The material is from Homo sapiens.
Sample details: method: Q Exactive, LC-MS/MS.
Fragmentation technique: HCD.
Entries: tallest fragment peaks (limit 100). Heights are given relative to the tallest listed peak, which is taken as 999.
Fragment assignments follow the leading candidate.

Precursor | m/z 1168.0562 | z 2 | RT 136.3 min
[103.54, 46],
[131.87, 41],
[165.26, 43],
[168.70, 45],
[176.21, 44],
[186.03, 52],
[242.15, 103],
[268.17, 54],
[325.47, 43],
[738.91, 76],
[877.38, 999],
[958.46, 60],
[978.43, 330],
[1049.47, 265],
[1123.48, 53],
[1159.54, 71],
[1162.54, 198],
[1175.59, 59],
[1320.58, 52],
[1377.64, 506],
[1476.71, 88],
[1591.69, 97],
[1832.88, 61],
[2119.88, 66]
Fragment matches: 877.38 (y8), 1377.64 (y14), 978.43 (y9), 1049.47 (y10), 1162.54 (y11), 242.15 (b2), 1476.71 (y15), 1159.54 (parent-NH3^2+), 1832.88 (y18), 958.46 (b8)
Likeliest peptide: IQC[+57.0215]TLQDVGSALATPC[+57.0215]SSAREA 0.90
Mods: carbamidomethylation on C3 and carbamidomethylation on C16
Formula: C94H159N29O36S2
Calculated monoisotopic mass: 2334.0944 Da
Matched intensity: 78%
Protein: Corrinoid adenosyltransferase MMAB (MMAB, Q96EY8)
Protein positions: 117-138
Observed mass: 2334.098 Da
Residues the ladder does not order: I1-Q2, C3-T4, L5-D7, G9-A11, P15-A22